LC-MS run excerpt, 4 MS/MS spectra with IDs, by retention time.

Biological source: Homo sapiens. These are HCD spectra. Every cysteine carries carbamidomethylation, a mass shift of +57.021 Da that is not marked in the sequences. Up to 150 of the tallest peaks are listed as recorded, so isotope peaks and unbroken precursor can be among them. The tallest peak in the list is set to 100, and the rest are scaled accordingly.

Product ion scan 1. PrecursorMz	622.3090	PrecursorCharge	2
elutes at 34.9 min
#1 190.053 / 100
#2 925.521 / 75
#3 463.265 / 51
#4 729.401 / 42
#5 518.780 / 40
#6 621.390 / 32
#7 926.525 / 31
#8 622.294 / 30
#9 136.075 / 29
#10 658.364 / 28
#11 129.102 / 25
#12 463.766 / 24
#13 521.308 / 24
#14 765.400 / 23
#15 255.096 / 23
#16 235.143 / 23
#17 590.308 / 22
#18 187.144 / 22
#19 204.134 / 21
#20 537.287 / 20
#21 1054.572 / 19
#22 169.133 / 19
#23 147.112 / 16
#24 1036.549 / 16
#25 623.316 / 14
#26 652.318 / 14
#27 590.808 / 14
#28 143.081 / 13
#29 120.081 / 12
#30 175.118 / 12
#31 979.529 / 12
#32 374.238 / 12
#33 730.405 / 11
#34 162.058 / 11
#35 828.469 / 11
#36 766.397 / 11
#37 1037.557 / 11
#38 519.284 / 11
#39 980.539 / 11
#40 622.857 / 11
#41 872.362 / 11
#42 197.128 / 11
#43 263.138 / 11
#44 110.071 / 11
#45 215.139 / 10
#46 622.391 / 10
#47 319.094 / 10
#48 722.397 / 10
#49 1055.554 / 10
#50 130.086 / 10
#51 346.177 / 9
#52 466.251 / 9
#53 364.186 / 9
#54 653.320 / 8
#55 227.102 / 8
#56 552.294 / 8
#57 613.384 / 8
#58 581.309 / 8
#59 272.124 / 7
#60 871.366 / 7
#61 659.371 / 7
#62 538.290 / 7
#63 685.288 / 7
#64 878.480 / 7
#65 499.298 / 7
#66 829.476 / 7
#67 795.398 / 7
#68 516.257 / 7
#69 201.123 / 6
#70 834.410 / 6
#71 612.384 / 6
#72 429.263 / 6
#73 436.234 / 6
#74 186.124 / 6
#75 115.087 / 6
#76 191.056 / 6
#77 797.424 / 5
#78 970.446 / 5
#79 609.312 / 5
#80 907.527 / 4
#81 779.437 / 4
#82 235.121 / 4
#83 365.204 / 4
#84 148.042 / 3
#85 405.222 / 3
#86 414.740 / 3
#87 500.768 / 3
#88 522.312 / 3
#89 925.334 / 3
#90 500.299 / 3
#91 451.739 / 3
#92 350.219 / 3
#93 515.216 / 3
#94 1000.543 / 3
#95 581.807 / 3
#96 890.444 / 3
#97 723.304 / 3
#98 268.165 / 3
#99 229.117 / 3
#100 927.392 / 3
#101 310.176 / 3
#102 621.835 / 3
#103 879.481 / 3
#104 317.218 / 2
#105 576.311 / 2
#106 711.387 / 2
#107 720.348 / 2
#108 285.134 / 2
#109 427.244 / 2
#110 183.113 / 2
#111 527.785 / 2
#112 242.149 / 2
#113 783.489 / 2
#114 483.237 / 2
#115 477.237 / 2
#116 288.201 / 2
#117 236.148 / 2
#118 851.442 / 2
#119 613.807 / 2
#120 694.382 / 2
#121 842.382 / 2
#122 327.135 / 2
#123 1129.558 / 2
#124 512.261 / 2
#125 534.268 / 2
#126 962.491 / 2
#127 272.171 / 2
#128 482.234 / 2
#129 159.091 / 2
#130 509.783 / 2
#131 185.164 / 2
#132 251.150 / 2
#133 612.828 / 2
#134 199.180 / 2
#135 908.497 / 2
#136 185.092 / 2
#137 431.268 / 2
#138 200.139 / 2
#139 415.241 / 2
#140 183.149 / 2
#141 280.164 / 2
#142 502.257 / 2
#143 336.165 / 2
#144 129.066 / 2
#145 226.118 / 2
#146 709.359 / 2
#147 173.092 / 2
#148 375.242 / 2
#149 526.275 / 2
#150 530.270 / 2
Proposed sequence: [Acetyl]-M[Oxidation]EPVAHFGLGK 99%
Bond coverage: 10 of 10
Residues whose order the peaks leave open: none
Matched peaks: 110.071 (imm. H), 120.081 (imm. F), 129.102 (y1-H2O), 130.086 (y1-NH3), 147.112 (y1), 162.058 (a1), 169.133 (internal-PV-CO), 186.124 (y2-H2O), 190.053 (b1), 191.056 (b1 iso1), 197.128 (internal-PV), 204.134 (y2), 227.102 (internal-EP), 255.096 (b2-CH4SO), 268.165 (internal-PVA), 285.134 (internal-HF), 317.218 (y3), 319.094 (b2), 365.204 (y7^2+), 374.238 (y4), 375.242 (y4 iso1), 405.222 (internal-PVAH), 414.740 (y8^2+), 415.241 (y8^2+ iso1), 463.265 (y9^2+), 463.766 (y9^2+ iso1), 515.216 (b4), 518.780 (y10-H2O^2+), 519.284 (y10-H2O^2+ iso1), 521.308 (y5), 522.312 (y5 iso1), 527.785 (y10^2+), 552.294 (internal-PVAHF), 590.308 (precursor-CH4SO^2+), 590.808 (precursor-CH4SO^2+ iso1), 609.312 (internal-PVAHFG), 658.364 (y6), 659.371 (y6 iso1), 723.304 (b6), 729.401 (y7), 730.405 (y7 iso1), 828.469 (y8), 829.476 (y8 iso1), 908.497 (y9-NH3), 925.521 (y9), 926.525 (y9 iso1), 927.392 (b8), 1036.549 (y10-H2O), 1037.557 (y10-H2O iso1), 1054.572 (y10)

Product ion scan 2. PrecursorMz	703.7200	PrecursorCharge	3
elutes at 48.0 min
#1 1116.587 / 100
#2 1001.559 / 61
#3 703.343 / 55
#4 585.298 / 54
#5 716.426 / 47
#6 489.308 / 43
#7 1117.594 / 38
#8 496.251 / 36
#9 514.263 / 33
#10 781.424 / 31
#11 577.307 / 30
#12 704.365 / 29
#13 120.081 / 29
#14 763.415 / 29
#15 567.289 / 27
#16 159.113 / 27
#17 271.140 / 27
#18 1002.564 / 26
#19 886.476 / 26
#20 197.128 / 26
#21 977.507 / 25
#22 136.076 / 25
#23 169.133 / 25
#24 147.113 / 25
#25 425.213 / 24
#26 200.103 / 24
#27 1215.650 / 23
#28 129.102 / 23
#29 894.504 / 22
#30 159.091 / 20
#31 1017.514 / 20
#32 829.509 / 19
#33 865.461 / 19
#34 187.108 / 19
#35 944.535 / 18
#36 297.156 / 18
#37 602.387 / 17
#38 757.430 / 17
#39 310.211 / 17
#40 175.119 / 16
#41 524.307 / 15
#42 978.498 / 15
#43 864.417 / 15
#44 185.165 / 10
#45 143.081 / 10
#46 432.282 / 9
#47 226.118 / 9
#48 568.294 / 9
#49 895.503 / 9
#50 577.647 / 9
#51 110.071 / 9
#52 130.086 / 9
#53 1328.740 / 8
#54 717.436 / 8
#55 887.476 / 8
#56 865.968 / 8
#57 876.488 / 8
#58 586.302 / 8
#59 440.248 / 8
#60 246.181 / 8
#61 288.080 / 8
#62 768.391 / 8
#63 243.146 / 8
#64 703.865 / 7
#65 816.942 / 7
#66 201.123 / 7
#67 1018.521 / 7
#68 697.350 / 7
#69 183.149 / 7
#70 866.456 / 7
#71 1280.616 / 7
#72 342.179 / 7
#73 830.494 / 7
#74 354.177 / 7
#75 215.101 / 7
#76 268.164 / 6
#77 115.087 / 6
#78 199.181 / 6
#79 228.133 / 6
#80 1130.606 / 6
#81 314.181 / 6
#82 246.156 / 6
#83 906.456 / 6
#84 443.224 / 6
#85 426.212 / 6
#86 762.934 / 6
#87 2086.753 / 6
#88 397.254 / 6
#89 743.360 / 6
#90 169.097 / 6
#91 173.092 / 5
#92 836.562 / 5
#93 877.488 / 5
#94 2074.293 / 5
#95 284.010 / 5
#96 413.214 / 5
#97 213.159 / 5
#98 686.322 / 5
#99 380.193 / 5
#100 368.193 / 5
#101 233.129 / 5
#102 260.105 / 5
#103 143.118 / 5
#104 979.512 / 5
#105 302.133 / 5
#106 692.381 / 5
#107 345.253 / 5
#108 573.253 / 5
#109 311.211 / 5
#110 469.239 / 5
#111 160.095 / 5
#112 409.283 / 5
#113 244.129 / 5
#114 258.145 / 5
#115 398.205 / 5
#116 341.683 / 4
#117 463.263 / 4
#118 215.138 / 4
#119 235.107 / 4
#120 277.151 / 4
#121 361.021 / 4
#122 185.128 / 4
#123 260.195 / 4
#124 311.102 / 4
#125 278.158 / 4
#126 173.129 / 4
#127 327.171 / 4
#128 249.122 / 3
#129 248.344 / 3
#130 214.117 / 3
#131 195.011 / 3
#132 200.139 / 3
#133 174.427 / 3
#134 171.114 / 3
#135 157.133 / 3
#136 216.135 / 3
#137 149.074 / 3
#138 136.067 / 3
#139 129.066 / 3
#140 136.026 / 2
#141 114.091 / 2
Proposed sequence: AAGAATAAPVLVDGDLNLGSVVK 99%
Bond coverage: 20 of 22
Residues whose order the peaks leave open: P9-V10
Matched peaks: 115.087 (a2), 129.066 (internal-AG), 129.102 (y1-H2O), 130.086 (y1-NH3), 143.081 (b2), 143.118 (internal-LG-CO), 147.113 (y1), 159.113 (internal-SV-CO), 169.097 (internal-AP), 169.133 (internal-PV-CO), 171.114 (internal-LG), 173.092 (internal-AT), 173.129 (y3^2+), 185.165 (internal-VL-CO), 187.108 (internal-SV), 197.128 (internal-PV), 200.103 (b3), 200.139 (internal-LN-CO), 213.159 (internal-VL), 215.101 (internal-VD), 226.118 (internal-AAT-H2O), 228.133 (internal-LN), 243.146 (a4), 244.129 (internal-AAT), 246.181 (y2), 258.145 (internal-LGS), 268.164 (internal-APV), 271.140 (b4), 288.080 (internal-DGD), 310.211 (internal-PVL), 314.181 (a5), 342.179 (b5), 345.253 (y3), 409.283 (internal-PVLV), 425.213 (b6-H2O), 432.282 (y4), 443.224 (b6), 489.308 (y5), 496.251 (b7-H2O), 514.263 (b7), 524.307 (internal-PVLVD), 567.289 (b8-H2O), 568.294 (b8-H2O iso1), 585.298 (b8), 586.302 (b8 iso1), 602.387 (y6), 716.426 (y7), 717.436 (y7 iso1), 762.934 (y15^2+), 763.415 (b10-H2O), 781.424 (b10), 829.509 (y8), 876.488 (b11-H2O), 877.488 (b11-H2O iso1), 894.504 (b11), 895.503 (b11 iso1), 944.535 (y9), 1001.559 (y10), 1002.564 (y10 iso1), 1116.587 (y11), 1117.594 (y11 iso1), 1215.650 (y12), 1328.740 (y13)

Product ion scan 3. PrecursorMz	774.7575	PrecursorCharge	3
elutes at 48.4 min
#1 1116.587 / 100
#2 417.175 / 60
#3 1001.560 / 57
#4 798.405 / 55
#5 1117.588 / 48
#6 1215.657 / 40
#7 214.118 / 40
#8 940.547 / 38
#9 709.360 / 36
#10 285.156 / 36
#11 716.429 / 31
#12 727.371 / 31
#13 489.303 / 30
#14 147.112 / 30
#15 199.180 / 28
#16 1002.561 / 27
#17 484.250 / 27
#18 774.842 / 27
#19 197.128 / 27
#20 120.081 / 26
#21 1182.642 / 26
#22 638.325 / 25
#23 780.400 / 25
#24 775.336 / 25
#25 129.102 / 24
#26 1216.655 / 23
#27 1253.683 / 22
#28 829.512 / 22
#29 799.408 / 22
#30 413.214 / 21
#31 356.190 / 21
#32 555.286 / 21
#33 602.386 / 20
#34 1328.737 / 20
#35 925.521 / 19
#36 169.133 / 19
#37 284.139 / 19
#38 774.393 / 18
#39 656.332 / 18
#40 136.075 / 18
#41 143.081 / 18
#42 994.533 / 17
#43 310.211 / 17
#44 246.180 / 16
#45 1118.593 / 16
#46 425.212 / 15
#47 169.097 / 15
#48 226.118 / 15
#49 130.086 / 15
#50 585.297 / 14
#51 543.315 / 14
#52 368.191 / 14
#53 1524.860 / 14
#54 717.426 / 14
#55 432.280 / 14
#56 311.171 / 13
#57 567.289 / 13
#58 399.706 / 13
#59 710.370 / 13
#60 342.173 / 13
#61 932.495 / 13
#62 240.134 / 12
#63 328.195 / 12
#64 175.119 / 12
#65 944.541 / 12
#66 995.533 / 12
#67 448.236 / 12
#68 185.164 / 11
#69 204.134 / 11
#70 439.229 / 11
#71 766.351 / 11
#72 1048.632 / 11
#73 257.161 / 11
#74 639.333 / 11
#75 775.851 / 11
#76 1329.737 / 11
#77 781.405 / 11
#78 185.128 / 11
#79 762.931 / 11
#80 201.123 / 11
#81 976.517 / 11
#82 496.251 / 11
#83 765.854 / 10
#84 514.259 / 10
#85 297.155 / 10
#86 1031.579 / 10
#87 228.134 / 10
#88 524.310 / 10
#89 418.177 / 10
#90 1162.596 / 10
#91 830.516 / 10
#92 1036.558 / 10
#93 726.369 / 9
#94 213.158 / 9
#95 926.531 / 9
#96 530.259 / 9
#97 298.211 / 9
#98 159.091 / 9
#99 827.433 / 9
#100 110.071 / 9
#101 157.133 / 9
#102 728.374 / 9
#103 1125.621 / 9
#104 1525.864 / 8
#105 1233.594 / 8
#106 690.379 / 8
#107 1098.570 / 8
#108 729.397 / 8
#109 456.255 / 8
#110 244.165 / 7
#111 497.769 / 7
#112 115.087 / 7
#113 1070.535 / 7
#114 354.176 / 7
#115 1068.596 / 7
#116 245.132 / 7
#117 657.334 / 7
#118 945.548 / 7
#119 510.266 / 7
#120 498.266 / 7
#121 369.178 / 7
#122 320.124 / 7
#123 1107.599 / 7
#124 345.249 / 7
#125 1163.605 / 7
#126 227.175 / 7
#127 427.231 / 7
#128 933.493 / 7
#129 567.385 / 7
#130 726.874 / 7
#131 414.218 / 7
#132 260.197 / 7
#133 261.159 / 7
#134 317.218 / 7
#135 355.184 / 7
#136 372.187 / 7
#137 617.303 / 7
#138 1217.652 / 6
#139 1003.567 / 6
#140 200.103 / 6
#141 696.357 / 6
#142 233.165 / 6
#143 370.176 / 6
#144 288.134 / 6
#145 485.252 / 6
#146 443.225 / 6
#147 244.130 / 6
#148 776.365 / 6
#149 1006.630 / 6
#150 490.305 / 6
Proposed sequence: AAAAAGAATAAPVLVDGDLNLGSVVK 99%
Bond coverage: 23 of 25
Residues whose order the peaks leave open: P12-V13
Matched peaks: 115.087 (a2), 129.102 (y1-H2O), 130.086 (y1-NH3), 143.081 (b2), 147.112 (y1), 169.097 (internal-AP), 169.133 (internal-PV-CO), 185.164 (internal-VL-CO), 197.128 (internal-PV), 200.103 (internal-AAG), 213.158 (internal-VL), 214.118 (b3), 226.118 (internal-AAT-H2O), 228.134 (internal-LN), 240.134 (internal-AAP), 244.130 (internal-AAT), 246.180 (y2), 257.161 (a4), 285.156 (b4), 310.211 (internal-PVL), 328.195 (a5), 345.249 (y3), 356.190 (b5), 372.187 (internal-NLGS), 413.214 (b6), 414.218 (b6 iso1), 432.280 (y4), 456.255 (a7), 484.250 (b7), 485.252 (b7 iso1), 489.303 (y5), 490.305 (y5 iso1), 524.310 (internal-PVLVD), 555.286 (b8), 602.386 (y6), 638.325 (b9-H2O), 639.333 (b9-H2O iso1), 656.332 (b9), 657.334 (b9 iso1), 709.360 (b10-H2O), 716.429 (y7), 717.426 (y7 iso1), 727.371 (b10), 728.374 (b10 iso1), 762.931 (y15^2+), 780.400 (b11-H2O), 781.405 (b11-H2O iso1), 798.405 (b11), 799.408 (b11 iso1), 829.512 (y8), 830.516 (y8 iso1), 944.541 (y9), 945.548 (y9 iso1), 976.517 (b13-H2O), 994.533 (b13), 995.533 (b13 iso1), 1001.560 (y10), 1002.561 (y10 iso1), 1003.567 (y10 iso2), 1098.570 (y11-H2O), 1116.587 (y11), 1117.588 (y11 iso1), 1118.593 (y11 iso2), 1215.657 (y12), 1216.655 (y12 iso1), 1217.652 (y12 iso2), 1328.737 (y13), 1329.737 (y13 iso1), 1524.860 (y15), 1525.864 (y15 iso1)

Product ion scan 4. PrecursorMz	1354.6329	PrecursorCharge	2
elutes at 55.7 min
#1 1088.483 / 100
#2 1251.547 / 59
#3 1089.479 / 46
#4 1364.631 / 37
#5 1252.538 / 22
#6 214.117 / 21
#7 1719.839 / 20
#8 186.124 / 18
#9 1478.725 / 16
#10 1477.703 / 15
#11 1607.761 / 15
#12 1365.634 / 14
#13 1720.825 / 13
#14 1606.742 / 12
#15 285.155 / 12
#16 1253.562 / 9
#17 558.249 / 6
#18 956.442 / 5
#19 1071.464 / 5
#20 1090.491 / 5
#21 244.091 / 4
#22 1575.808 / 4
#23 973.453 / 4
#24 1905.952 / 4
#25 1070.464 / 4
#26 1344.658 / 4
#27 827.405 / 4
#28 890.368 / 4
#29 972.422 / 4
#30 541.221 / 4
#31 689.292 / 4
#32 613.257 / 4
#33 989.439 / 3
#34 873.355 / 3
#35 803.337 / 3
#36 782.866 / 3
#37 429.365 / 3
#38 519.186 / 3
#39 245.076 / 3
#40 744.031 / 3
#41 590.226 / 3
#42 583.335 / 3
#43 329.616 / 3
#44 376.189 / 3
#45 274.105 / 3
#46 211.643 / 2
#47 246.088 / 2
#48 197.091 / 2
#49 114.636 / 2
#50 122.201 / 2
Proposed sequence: NVASGEMNSVLEILYPRDEDTLQD 99%
Bond coverage: 12 of 23
Residues whose order the peaks leave open: N1-V2, S4-E6, P16-D24
Matched peaks: 186.124 (a2), 197.091 (b2-NH3), 214.117 (b2), 244.091 (y2-H2O), 245.076 (y2-NH3), 246.088 (internal-MN), 274.105 (internal-SGE), 285.155 (b3), 541.221 (b6-NH3), 558.249 (b6), 613.257 (internal-PRDED), 689.292 (b7), 803.337 (b8), 873.355 (b9-NH3), 890.368 (b9), 972.422 (b10-NH3), 989.439 (b10), 1070.464 (y9-H2O), 1071.464 (y9-NH3), 1088.483 (y9), 1089.479 (y9 iso1), 1090.491 (y9 iso2), 1251.547 (y10), 1344.658 (b13), 1364.631 (y11), 1365.634 (y11 iso1), 1477.703 (y12), 1606.742 (y13), 1719.839 (y14), 1905.952 (y16)